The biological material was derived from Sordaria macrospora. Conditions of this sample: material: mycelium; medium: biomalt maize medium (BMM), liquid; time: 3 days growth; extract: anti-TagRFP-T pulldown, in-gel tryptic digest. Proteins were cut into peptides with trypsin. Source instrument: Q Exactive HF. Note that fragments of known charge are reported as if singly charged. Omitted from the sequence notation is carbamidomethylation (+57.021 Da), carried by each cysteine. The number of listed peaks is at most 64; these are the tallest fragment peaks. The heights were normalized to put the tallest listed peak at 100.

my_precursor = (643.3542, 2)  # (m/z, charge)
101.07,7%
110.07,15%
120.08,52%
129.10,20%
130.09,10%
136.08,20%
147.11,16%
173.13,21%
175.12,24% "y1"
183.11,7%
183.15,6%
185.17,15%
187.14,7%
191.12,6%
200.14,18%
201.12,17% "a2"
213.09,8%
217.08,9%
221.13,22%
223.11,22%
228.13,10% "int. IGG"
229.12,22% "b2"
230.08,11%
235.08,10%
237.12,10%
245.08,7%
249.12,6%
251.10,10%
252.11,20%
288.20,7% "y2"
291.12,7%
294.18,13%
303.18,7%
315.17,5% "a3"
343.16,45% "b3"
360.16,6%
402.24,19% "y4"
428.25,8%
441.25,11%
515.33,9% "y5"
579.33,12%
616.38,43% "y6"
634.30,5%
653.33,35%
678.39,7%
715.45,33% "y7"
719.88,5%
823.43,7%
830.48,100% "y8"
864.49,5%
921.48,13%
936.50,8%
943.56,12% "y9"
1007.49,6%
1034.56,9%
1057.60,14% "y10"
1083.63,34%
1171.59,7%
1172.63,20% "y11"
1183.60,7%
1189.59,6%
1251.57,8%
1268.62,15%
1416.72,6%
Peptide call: IDNIDVTIGGLR, probability 90%
Molecular formula: C55H96N16O19
Explained intensity: 39%
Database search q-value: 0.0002
Source protein: ABC transporter domain-containing protein (SMACR_00638, A0A8S8ZE05)
Location: 199-210
Organism: Sordaria macrospora
Measured neutral mass: 1284.694 Da
Order not fixed by the main ion series: none